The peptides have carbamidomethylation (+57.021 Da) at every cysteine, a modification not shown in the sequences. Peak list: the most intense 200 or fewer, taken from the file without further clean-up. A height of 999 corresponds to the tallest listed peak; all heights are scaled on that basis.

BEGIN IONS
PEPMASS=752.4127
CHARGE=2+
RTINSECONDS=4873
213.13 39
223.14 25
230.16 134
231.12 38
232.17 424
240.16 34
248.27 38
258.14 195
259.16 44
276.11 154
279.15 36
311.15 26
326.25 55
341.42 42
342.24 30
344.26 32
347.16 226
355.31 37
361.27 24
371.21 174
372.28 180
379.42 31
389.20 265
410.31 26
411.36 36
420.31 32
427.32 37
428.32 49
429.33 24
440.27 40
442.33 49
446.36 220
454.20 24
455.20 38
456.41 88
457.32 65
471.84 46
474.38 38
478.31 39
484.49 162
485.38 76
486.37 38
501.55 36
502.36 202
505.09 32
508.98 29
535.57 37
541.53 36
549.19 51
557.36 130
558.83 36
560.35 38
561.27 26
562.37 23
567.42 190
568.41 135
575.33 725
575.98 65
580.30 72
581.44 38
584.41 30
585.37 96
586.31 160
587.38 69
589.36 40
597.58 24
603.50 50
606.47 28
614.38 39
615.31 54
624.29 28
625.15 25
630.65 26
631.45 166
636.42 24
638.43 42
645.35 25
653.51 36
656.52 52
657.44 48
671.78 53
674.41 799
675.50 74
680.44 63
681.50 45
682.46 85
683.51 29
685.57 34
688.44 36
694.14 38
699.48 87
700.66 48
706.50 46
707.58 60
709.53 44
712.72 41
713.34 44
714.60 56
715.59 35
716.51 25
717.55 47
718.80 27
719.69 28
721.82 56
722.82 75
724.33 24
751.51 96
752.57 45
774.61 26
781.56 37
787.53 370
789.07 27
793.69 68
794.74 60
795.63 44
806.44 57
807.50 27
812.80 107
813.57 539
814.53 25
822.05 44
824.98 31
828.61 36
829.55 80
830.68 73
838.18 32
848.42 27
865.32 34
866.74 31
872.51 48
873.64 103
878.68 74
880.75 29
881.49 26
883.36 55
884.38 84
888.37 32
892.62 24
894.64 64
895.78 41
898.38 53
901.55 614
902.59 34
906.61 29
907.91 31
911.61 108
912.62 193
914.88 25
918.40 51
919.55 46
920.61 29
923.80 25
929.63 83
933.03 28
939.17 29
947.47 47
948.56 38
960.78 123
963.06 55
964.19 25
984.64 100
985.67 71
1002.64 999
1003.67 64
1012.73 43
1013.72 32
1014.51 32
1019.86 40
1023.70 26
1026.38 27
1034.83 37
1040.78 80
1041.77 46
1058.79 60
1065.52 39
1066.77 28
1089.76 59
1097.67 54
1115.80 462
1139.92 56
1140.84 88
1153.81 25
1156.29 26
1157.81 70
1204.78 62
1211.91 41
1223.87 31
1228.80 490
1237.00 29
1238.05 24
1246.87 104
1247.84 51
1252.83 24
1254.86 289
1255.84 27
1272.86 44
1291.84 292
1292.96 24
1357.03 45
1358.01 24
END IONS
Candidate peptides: {"QFLLTNLVEVDGR": "almost certain"}
Mods: none | Error: +1.0 ppm | Matched intensity: 54% | Bonds covered: 10 of 12 | Precursor neutral mass: 1502.811 Da | Order taken from the database: Q1-F2, G12-R13
Peak labels: 232.17: y(2), 258.14: b(2)-H2O, 276.11: b(2), 347.16: y(3), 361.27: a(3), 371.21: b(3)-H2O, 372.28: b(3)-NH3, 389.20: b(3), 446.36: y(4), 484.49: b(4)-H2O, 502.36: b(4), 557.36: y(5)-H2O, 575.33: y(5), 585.37: b(5)-H2O, 586.31: b(5)-NH3, 587.38: b(5)-NH3 isotope, 603.50: b(5), 674.41: y(6), 675.50: y(6) isotope, 699.48: b(6)-H2O, 700.66: b(6)-H2O isotope, 717.55: b(6), 787.53: y(7), 813.57: b(7)-NH3, 814.53: b(7)-NH3 isotope, 901.55: y(8), 902.59: y(8) isotope, 911.61: b(8)-H2O, 912.62: b(8)-NH3, 929.63: b(8), 984.64: y(9)-H2O, 985.67: y(9)-H2O isotope, 1002.64: y(9), 1003.67: y(9) isotope, 1040.78: b(9)-H2O, 1041.77: b(9)-H2O isotope, 1115.80: y(10), 1228.80: y(11), 1254.86: b(11)-H2O

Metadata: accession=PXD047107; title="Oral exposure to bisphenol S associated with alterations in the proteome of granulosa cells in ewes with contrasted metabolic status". Species of origin: Ovis aries. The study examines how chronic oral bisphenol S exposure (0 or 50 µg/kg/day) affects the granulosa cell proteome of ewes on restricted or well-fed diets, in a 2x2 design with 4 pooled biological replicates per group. Recorded for this sample: strain: Ile-de-France; material: granulosa cells from preovulatory follicles; fraction: gel band 3. Protein cleavage by trypsin. Analysis was carried out on LTQ Orbitrap Velos. The fragment scans are low resolution (about ±0.5 m/z).